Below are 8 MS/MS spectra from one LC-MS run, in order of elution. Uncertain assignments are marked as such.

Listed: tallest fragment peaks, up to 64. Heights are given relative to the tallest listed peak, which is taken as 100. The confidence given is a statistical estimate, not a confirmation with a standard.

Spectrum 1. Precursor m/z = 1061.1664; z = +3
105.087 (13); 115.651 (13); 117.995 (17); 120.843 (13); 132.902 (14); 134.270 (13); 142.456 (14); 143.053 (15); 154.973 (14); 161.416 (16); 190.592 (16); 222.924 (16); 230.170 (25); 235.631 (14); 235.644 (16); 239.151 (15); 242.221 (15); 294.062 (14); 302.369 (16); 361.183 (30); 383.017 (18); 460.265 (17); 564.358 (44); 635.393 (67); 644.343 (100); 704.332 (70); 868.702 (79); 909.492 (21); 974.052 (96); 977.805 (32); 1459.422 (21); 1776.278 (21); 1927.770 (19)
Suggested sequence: [+229.1629]-ETEDVDSGGGTQ[+0.9840]RGWQEGQC[+57.0215]HASTK[+229.1629] selected as M+2 [very low]; or [+229.1629]-ETEDVDSGGGTQRGWQ[+0.9840]EGQC[+57.0215]HASTK[+229.1629] selected as M+2 [very low]; or [+229.1629]-ETEDVDSGGGTQRGWQEGQ[+0.9840]C[+57.0215]HASTK[+229.1629] selected as M+2 [very low]
Explained peaks (top candidate): 564.36 (y3), 635.39 (y4), 460.27 (b2), 704.33 (b4), 230.17 (whole tag)

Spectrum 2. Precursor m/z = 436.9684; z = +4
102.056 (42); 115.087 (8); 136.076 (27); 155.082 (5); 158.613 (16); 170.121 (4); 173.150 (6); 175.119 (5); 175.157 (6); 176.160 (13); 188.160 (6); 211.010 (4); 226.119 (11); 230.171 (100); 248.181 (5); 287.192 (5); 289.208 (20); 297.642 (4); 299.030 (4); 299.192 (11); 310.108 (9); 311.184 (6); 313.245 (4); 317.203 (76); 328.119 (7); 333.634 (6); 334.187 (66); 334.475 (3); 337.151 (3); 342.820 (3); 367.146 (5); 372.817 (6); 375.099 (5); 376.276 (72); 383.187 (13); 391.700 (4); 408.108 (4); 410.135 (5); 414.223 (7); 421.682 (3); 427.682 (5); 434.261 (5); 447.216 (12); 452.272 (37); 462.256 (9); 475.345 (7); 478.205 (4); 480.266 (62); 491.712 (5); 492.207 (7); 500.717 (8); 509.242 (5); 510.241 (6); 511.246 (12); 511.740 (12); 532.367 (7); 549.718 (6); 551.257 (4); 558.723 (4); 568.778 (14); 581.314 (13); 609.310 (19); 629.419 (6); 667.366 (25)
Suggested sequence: [+229.1629]-SYEPQEDPGVK[+229.1629] plus a calcium ion in place of two protons (+37.947 Da), site not determined [high]
Protein match: Transaldolase (Taldo1, Q93092); Taxon: Mus musculus
Explained peaks: 376.28 (y1), 475.35 (y2), 532.37 (y3), 629.42 (y4), 391.70 (y5++), 568.78 (y8++), 317.20 (b1), 480.27 (b2), 609.31 (b3), 383.19 (y5-NH3++), 447.22 (y6-H2O++), 511.25 (y7-H2O++), 511.74 (y7-NH3++), 462.26 (b2-H2O), 289.21 (a1), 452.27 (a2), 581.31 (a3), 155.08 (int PG), 226.12 (int PQ), 102.06 (imm E), 136.08 (imm Y), 230.17 (whole tag)

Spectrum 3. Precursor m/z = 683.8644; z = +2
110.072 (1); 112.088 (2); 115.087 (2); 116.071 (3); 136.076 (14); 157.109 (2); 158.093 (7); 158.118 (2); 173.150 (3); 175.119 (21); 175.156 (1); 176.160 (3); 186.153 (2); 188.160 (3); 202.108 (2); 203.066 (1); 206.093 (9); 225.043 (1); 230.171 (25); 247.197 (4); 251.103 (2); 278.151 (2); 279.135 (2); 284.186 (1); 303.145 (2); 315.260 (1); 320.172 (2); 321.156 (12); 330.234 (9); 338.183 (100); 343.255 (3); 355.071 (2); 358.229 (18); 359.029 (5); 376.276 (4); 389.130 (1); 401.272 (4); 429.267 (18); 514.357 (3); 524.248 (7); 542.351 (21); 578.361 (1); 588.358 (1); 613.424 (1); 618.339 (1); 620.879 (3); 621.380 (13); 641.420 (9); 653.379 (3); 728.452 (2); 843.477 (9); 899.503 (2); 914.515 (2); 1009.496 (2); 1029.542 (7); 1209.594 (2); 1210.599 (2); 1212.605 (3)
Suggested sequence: [+229.1629]-QALVSDADYR [very high]
Calculated monoisotopic mass: 1365.7091 Da; Protein match: Nebulin (Neb, A0A571BF58); Taxon: Mus musculus; Peptide ends: one end was not made by the enzyme
Explained peaks: 175.12 (y1), 338.18 (y2), 524.25 (y4), 1009.50 (y9), 358.23 (b1), 429.27 (b2), 542.35 (b3), 641.42 (b4), 728.45 (b5), 843.48 (b6), 914.52 (b7), 1029.54 (b8), 157.11 (y1-H2O), 158.09 (y1-NH3), 320.17 (y2-H2O), 321.16 (y2-NH3), 330.23 (a1), 401.27 (a2), 514.36 (a3), 613.42 (a4), 203.07 (int SD), 389.13 (int SDAD), 112.09 (imm R-NH3), 136.08 (imm Y), 230.17 (whole tag)

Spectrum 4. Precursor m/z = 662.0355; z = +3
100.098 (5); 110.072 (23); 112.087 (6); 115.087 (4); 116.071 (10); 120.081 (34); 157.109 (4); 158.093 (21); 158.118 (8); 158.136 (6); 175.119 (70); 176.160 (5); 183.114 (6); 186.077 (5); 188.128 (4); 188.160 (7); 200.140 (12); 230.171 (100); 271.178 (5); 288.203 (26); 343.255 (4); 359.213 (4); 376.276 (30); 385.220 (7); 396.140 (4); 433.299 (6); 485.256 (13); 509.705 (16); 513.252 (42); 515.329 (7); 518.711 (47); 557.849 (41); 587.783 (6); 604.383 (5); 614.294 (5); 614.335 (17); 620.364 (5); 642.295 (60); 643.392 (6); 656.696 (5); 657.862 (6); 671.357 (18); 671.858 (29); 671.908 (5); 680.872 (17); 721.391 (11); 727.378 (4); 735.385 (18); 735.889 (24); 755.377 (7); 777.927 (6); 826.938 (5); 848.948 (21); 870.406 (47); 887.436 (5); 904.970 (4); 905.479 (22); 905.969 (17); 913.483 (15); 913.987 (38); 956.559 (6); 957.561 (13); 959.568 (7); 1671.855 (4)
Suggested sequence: [+229.1629]-D[-18.0106]GEEIDK[+229.1629]NQINIR [moderate]; or [+229.1629]-DGE[-18.0106]EIDK[+229.1629]NQINIR [very low]
Protein match: Myosin-binding protein C, slow-type (Mybpc1, A0A571BEN1); Taxon: Mus musculus
Explained peaks (top candidate): 175.12 (y1), 288.20 (y2), 515.33 (y4), 643.39 (y5), 557.85 (y7++), 671.91 (y9++), 513.25 (b3), 642.30 (b4), 755.38 (b5), 870.41 (b6), 614.34 (b7++), 671.36 (b8++), 735.39 (b9++), 848.95 (b11++), 157.11 (y1-H2O), 158.09 (y1-NH3), 271.18 (y2-NH3), 385.22 (y3-NH3), 485.26 (a3), 727.38 (a5), 112.09 (imm R-NH3), 230.17 (whole tag), 671.86 (b8++ isotope), 735.89 (b9++ isotope)

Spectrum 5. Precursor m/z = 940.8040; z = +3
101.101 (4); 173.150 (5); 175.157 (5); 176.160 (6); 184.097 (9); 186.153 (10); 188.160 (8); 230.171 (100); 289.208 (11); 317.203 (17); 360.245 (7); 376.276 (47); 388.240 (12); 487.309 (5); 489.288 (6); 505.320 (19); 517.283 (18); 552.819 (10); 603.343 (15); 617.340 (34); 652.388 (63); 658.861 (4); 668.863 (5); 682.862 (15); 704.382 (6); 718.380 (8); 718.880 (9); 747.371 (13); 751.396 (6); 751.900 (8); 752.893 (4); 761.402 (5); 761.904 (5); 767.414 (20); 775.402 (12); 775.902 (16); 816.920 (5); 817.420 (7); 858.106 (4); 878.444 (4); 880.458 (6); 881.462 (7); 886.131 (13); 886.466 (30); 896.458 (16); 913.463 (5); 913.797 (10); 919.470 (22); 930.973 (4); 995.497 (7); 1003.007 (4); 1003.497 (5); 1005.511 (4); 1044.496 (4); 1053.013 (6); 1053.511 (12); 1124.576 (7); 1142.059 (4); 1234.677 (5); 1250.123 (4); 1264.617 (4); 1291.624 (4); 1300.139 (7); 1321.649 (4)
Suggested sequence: [+229.1629]-SAETEK[+229.1629]EMAN[+0.9840]MK[+100.0160]EEFEK[+229.1629] selected as M+1 [moderate]; or [+229.1629]-SAETEK[+229.1629]EMANMK[+100.0160]EEFEK[+229.1629] selected as M+2 [very low]
Protein match: Myosin-1 (Myh1, Q5SX40); Taxon: Mus musculus
Explained peaks (top candidate): 376.28 (y1), 505.32 (y2), 652.39 (y3), 317.20 (b1), 388.24 (b2), 517.28 (b3), 747.37 (b5), 552.82 (b6++), 617.34 (b7++), 682.86 (b8++), 718.38 (b9++), 487.31 (y2-H2O), 289.21 (a1), 360.25 (a2), 489.29 (a3), 230.17 (whole tag), 718.88 (b9++ isotope)

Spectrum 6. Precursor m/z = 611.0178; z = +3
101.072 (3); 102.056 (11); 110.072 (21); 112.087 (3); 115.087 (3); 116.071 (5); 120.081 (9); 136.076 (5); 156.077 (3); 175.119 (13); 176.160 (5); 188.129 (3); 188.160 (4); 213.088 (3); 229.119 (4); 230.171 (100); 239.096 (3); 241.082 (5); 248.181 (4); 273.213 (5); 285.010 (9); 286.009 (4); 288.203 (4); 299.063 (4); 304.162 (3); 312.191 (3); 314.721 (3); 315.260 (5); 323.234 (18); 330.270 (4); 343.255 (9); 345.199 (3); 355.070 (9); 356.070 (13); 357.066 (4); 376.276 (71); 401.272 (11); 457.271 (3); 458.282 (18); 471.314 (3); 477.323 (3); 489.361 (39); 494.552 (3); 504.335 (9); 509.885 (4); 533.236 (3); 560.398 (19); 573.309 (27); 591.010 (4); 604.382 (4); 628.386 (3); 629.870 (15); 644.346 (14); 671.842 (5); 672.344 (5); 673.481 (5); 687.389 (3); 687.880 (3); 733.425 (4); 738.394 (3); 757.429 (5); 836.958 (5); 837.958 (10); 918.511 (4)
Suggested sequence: [+229.1629]-LDDALRGQEDLK[+229.1629] [very high]
Calculated monoisotopic mass: 1830.0253 Da; Peptide ends: one end was not made by the enzyme
Explained peaks: 376.28 (y1), 489.36 (y2), 604.38 (y3), 733.43 (y4), 918.51 (y6), 629.87 (y9++), 687.39 (y10++), 343.26 (b1), 458.28 (b2), 573.31 (b3), 644.35 (b4), 757.43 (b5), 457.27 (b6++), 671.84 (b10++), 315.26 (a1), 101.07 (imm Q), 102.06 (imm E), 112.09 (imm R-NH3), 230.17 (whole tag), 672.34 (b10++ isotope)

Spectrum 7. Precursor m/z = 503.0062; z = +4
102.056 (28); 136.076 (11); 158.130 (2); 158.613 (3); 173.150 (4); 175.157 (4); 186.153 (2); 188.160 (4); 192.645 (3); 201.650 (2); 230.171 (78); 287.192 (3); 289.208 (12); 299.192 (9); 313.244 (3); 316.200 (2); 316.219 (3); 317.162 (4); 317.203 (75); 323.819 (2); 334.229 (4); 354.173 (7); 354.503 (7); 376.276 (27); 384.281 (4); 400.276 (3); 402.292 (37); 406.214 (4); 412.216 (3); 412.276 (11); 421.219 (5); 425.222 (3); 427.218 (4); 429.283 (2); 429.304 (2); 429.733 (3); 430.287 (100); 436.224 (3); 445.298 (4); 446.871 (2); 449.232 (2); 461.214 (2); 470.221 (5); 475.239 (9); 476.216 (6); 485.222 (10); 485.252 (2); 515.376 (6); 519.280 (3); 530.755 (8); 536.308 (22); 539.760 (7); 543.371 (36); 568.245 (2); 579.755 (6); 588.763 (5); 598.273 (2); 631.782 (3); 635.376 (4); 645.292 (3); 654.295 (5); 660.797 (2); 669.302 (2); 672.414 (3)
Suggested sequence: [+229.1629]-SILEGSDEYLVC[+57.0215]K[+229.1629] plus a calcium ion in place of two protons (+37.947 Da), site not determined [high]
Explained peaks: 376.28 (y1), 536.31 (y2), 635.38 (y3), 539.76 (y6++), 669.30 (y9++), 317.20 (b1), 430.29 (b2), 543.37 (b3), 672.41 (b4), 519.28 (y2-NH3), 530.76 (y6-H2O++), 588.76 (y7-NH3++), 631.78 (y8-H2O++), 412.28 (b2-H2O), 289.21 (a1), 402.29 (a2), 515.38 (a3), 102.06 (imm E), 136.08 (imm Y), 230.17 (whole tag)

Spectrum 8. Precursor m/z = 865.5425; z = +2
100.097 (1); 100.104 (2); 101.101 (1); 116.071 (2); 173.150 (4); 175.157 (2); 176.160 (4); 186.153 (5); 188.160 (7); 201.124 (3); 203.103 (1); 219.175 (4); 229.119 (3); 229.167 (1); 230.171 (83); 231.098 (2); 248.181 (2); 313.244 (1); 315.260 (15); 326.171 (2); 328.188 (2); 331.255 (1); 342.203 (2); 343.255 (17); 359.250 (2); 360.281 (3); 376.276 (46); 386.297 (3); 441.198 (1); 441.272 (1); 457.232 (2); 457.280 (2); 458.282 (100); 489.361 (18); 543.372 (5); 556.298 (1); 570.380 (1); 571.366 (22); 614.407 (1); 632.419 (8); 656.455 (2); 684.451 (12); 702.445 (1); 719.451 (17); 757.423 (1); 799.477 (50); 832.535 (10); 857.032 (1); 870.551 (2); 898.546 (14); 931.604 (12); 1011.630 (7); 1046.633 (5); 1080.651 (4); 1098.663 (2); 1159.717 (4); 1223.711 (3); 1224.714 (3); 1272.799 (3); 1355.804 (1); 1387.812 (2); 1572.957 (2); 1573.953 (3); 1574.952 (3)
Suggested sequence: [+229.1629]-LDILDVLSE[+14.0157]IK[+229.1629] [high]
Calculated monoisotopic mass: 1729.0643 Da; Protein match: Adenylosuccinate synthetase isozyme 1 (Adss1, P28650); Taxon: Mus musculus
Explained peaks: 376.28 (y1), 489.36 (y2), 632.42 (y3), 719.45 (y4), 832.54 (y5), 931.60 (y6), 1046.63 (y7), 1159.72 (y8), 1272.80 (y9), 343.26 (b1), 458.28 (b2), 571.37 (b3), 684.45 (b4), 799.48 (b5), 898.55 (b6), 1011.63 (b7), 1098.66 (b8), 359.25 (y1-NH3), 614.41 (y3-H2O), 1080.65 (b8-H2O), 1223.71 (b9-H2O), 315.26 (a1), 543.37 (a3), 656.46 (a4), 870.55 (a6), 857.03 (parent-NH3++), 201.12 (int LS), 203.10 (int SE[+14.0157]-CO), 229.12 (int DI), 231.10 (int SE[+14.0157]), 328.19 (int LDV), 342.20 (int DIL), 441.27 (int ILDV), 457.23 (int DILD), 230.17 (whole tag), 1224.71 (b9-H2O isotope)

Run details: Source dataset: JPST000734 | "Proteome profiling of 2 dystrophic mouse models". The sample derives from Mus musculus. Sample details: strain: C57BL/6 background; material: tibialis anterior muscle; health: mixed: healthy and Duchenne muscular dystrophy models; time: 80 weeks of age; multiplexed genotypes: wild type, mdx, mdx52 (3 mice each); fraction: IEF fraction 27. The peptides come from proteins digested with trypsin. The measurements used Q Exactive as the mass spectrometer and HCD for fragmentation.